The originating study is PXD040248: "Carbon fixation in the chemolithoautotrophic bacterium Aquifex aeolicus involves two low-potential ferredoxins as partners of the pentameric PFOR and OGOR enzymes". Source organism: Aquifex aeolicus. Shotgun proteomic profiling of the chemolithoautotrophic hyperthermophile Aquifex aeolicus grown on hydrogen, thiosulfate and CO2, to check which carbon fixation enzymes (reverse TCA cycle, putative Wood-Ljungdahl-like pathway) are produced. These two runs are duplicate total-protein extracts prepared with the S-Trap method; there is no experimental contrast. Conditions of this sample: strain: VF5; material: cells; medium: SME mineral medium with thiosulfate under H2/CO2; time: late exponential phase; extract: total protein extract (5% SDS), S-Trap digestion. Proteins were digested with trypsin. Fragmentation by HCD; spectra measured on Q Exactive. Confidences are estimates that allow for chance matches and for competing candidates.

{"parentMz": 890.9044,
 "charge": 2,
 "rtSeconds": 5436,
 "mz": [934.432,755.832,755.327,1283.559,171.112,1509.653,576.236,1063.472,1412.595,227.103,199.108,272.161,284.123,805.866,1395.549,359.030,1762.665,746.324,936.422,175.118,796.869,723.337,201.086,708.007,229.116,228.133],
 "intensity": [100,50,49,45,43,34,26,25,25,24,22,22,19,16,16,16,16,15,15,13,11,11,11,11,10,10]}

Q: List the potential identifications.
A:
1. VATPEGYEPNSYYYK (confident)

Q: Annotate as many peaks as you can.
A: y5+ (723.337) | y7+ (934.432) | y8+ (1063.472) | y10+ (1283.559) | y11+ (1412.595) | y12+ (1509.653) | y12++ (755.327) | y13++ (805.866) | b2+ (171.112) | b3+ (272.161) | y12-H2O++ (746.324) | internal TP (199.108) | internal PE (227.103) | internal PEG (284.123) | y12++ 13C (755.832)

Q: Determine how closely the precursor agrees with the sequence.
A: Calculation gives m/z 890.9069, hence an error of -2.8 ppm.

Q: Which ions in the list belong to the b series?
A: b2 and b3.

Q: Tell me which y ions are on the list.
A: y5, y7, y8, y10, y11, y12 and y13.

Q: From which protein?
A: Ornithine carbamoyltransferase (argF, O67607), residues 178 to 192.